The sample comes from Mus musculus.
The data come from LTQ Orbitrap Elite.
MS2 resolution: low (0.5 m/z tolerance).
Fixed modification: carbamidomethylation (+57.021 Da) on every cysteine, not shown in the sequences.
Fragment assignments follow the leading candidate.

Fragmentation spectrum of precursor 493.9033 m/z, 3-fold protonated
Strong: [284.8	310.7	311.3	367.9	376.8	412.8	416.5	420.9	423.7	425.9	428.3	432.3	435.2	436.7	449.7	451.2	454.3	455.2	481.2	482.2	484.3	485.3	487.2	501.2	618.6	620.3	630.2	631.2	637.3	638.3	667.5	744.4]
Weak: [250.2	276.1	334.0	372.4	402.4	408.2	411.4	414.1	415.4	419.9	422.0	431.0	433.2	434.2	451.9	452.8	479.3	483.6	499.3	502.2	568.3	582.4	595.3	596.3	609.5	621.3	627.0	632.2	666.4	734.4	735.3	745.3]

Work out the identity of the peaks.
y4 (499.3) | y5 (666.4) | y7++ (425.9) | b4 (501.2) | b5 (630.2) | b11++ (667.5) | y5-H3PO4 (568.3) | b4-NH3 (484.3) | b11-H3PO4++ (618.6) | b4 isotope (502.2) | b5 isotope (631.2)

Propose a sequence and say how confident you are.
RNTEEPSS(ph)PVRK
Estimated probability: 0.95
Other candidates: RNTEEPS(ph)SPVRK [0.05]

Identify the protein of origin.
Zinc finger CCCH domain-containing protein 13 (Zc3h13, E9Q784), residues 103 to 114.